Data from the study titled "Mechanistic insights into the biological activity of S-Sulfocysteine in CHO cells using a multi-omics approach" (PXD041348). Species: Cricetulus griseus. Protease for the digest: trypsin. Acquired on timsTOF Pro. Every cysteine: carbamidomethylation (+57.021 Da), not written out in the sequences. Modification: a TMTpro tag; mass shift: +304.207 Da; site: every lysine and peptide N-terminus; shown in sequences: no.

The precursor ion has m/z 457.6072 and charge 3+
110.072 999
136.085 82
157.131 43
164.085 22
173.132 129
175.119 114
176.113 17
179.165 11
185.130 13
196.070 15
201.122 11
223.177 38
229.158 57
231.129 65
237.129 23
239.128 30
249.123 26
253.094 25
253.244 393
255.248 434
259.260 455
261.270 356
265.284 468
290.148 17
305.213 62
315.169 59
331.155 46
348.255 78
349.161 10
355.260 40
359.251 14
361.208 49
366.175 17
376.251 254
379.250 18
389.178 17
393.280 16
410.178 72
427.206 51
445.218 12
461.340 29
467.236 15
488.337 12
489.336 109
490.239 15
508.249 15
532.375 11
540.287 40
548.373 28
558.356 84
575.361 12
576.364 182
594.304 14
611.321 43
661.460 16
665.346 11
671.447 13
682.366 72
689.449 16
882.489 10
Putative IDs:
1) AISLAALHDR, 0.99
Mods: only the fixed ones
Elemental formula: C54[13C]7H104N16[15N]2O17
Mass error: -0.3 ppm
Backbone bonds with an ion: 9 of 9
Observed mass: 1369.800 Da
Residues whose order the peaks leave open: none
Matched peaks:
ion	m/z
immonium H	110.072
b1	376.251
b3	576.364
y1	175.119
b2	489.336
b3-H2O	558.356
a1	348.255
y3-NH3	410.178
y6	682.366
intact tag	305.213
y3	427.206
y5	611.321
y4	540.287
a2	461.340
a3	548.373
HD internal	253.094
LHD internal	366.175
y2	290.148
a4	661.460
b4	689.449
y5-NH3	594.304
b4-H2O	671.447
LA internal	185.130
IS internal	201.122
y6-NH3	665.346
y8	882.489